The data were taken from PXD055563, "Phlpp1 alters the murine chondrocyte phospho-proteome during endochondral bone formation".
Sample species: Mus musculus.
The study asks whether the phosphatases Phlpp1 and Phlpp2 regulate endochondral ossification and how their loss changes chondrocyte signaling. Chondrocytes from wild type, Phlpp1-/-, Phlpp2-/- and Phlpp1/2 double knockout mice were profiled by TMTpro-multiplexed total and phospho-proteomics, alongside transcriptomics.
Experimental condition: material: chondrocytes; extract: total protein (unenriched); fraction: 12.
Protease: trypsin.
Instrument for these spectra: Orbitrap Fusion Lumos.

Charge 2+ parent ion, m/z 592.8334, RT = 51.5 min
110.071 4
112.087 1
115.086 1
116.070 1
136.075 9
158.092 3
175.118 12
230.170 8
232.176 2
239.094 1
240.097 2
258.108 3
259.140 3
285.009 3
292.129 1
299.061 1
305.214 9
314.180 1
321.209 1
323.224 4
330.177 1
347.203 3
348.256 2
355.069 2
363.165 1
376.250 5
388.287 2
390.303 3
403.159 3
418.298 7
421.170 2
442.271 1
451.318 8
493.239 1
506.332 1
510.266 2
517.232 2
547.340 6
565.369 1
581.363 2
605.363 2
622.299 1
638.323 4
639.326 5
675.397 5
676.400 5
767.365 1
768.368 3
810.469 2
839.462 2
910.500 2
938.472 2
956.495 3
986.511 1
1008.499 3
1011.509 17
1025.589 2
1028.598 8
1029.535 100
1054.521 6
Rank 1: [TMTpro]-IEQYATR
Assignment confidence: 0.98
Modifications: a TMTpro tag on the N-terminus; Molecular formula: C46[13C]7H86N12[15N]2O16; Calculated monoisotopic mass: 1183.6522 Da; Mass error: +0.1 ppm; Backbone bonds with an ion: 5 of 6; Taxon: Mus musculus; Observed mass: 1183.652 Da; Residues whose order the peaks leave open: A5-T6
Fragment annotation:
| m/z | ion |
|---|---|
| 175.118 | y1 |
| 305.214 | cleaved tag |
| 136.075 | immonium Y |
| 418.298 | b1 |
| 547.340 | b2 |
| 675.397 | b3 |
| 638.323 | y5 |
| 259.140 | y2-17 |
| 158.092 | y1-17 |
| 390.303 | a1 |
| 347.203 | y3 |
| 403.159 | internal EQY-18 |
| 510.266 | y4 |
| 421.170 | internal EQY |
| 493.239 | y4-17 |
| 330.177 | y3-17 |
| 363.165 | internal QYA |
| 112.087 | immonium R-17 |
| 767.365 | y6 |